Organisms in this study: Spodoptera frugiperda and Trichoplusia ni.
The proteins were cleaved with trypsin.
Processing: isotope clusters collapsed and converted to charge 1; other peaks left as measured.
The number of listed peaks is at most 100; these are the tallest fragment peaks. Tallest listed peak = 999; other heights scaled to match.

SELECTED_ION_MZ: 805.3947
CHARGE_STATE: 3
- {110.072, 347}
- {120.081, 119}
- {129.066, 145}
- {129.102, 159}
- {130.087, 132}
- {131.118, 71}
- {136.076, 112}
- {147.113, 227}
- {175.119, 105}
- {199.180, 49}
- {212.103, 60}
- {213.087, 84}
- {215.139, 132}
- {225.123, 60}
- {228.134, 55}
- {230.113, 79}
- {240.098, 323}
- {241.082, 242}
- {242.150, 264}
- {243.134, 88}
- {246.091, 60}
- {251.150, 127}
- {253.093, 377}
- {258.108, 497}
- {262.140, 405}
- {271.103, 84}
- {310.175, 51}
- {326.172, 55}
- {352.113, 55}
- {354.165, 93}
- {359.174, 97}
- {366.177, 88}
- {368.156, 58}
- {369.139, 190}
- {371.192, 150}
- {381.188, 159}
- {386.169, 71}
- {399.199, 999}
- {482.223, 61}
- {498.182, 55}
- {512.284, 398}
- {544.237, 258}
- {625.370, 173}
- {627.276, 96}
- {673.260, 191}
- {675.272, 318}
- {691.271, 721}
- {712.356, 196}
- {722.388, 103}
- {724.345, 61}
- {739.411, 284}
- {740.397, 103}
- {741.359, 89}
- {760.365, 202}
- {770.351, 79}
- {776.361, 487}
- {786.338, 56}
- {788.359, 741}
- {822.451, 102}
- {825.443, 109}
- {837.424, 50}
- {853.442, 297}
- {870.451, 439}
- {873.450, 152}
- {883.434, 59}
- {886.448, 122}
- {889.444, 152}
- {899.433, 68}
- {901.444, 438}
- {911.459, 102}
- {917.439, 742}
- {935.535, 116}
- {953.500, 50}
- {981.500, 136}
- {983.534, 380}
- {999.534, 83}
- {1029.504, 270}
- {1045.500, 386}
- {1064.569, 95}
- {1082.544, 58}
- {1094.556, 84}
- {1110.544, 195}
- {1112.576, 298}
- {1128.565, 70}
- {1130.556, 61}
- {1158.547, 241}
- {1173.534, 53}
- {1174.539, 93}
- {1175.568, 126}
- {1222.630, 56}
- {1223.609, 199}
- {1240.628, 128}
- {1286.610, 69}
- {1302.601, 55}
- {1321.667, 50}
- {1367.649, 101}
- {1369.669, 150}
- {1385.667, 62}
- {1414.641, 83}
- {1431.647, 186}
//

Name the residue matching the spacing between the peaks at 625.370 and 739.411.
They sit 114.041 apart, and that matches asparagine (N) (residue mass 114.043).

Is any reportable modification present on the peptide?
Affirmative: oxidation on M5.

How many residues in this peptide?
Peptide length = 19 residues.

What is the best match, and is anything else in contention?
EREEM(ox)ILQEQELMNLLHDK [near certain, 99%]

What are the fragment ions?
m/z 147.113: y(1)
m/z 262.140: y(2)
m/z 399.199: y(3)
m/z 512.284: y(4)
m/z 625.370: y(5)
m/z 739.411: y(6)
m/z 870.451: y(7)
m/z 983.534: y(8)
m/z 1112.576: y(9)
m/z 1240.628: y(10)
m/z 1369.669: y(11)
m/z 544.237: b(4)
m/z 691.271: b(5)
m/z 917.439: b(7)
m/z 1045.500: b(8)
m/z 1174.539: b(9)
m/z 1302.601: b(10)
m/z 1431.647: b(11)
m/z 129.102: y(1)-H2O
m/z 130.087: y(1)-NH3
m/z 381.188: y(3)-H2O
m/z 722.388: y(6)-NH3
m/z 1222.630: y(10)-H2O
m/z 1223.609: y(10)-NH3
m/z 627.276: b(5)-CH4SO
m/z 673.260: b(5)-H2O
m/z 786.338: b(6)-H2O
m/z 853.442: b(7)-CH4SO
m/z 899.433: b(7)-H2O
m/z 981.500: b(8)-CH4SO
m/z 1110.544: b(9)-CH4SO
m/z 1367.649: b(11)-CH4SO
m/z 889.444: a(7)
m/z 215.139: int(EL-CO)
m/z 225.123: int(EL-H2O)
m/z 228.134: int(NL)
m/z 230.113: int(QE-CO)
m/z 240.098: int(QE-H2O)
m/z 242.150: int(LQ)
m/z 243.134: int(EL)
m/z 246.091: int(MN)
m/z 251.150: int(LH)
m/z 253.093: int(HD)
m/z 258.108: int(QE)
m/z 359.174: int(LMN)
m/z 366.177: int(LHD)
m/z 368.156: int(QEQ-H2O)
m/z 371.192: int(LQE)
m/z 386.169: int(QEQ)
m/z 110.072: immonium H

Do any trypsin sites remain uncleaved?
Yes, 1; the enzyme did not cut after R2.